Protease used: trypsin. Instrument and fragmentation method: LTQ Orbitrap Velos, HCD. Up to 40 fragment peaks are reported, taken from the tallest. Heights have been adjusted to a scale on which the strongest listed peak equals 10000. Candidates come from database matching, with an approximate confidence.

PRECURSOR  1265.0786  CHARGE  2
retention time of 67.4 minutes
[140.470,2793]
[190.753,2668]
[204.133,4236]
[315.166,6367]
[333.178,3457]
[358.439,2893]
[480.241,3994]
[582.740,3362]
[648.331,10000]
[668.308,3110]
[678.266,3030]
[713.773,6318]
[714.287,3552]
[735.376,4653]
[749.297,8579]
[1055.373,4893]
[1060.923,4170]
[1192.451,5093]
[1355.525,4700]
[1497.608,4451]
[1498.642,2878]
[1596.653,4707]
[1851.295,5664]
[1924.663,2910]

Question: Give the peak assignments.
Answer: 204.133: y2; 315.166: y3-H2O; 333.178: y3; 480.241: y4; 648.331: y6; 678.266: b11++; 713.773: b12++; 735.376: y7; 749.297: b13++; 1055.373: b9; 1192.451: b10; 1355.525: b11; 1497.608: b13; 1596.653: b14

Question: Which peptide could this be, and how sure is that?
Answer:
1) TVDQDHEDDHYAAVVVSPAFEGK [99%]

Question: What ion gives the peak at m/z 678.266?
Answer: The ion b11++ accounts for m/z 678.266: the first 11 residues (TVDQDHEDDHY), charge 2+.

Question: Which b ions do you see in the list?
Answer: b9, b10, b11, b12, b13 and b14.

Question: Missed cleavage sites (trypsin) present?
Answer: No.